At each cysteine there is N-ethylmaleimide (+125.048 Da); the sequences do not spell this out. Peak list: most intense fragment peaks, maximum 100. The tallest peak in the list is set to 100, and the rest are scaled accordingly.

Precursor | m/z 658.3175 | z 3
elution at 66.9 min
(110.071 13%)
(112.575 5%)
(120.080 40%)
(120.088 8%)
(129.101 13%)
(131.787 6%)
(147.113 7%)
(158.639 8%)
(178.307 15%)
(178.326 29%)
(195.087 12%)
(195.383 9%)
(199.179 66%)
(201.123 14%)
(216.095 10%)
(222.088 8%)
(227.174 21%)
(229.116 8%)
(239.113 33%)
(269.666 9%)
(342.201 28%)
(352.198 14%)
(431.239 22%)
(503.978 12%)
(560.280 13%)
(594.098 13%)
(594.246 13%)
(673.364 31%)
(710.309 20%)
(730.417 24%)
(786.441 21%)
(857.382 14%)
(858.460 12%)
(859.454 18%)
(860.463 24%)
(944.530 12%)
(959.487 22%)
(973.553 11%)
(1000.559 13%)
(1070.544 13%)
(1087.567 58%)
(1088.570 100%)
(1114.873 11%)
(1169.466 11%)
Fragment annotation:
147.113 → y1
431.239 → y3
560.280 → y4
673.364 → y5
786.441 → y6
239.113 → b2
352.198 → b3
710.309 → b7
857.382 → b8
594.246 → b11++
129.101 → y1-H2O
1169.466 → b11-H2O
110.071 → imm H
120.080 → imm F
Proposed peptides:
1. THLGGEDFDNTLLEHFK - near certain
Theoretical neutral mass: 1971.9327 Da | Precursor mass error: -1.0 ppm | Matched intensity: 30% | Bonds covered: 9 of 16 | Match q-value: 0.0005 | Neutral mass: 1971.931 Da | Specificity: one end was not made by the enzyme

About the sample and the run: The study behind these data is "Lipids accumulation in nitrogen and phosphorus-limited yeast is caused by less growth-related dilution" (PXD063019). Species in the dataset: Yarrowia lipolytica and Rhodotorula toruloides. enzyme=trypsin. The method of fragmentation was HCD.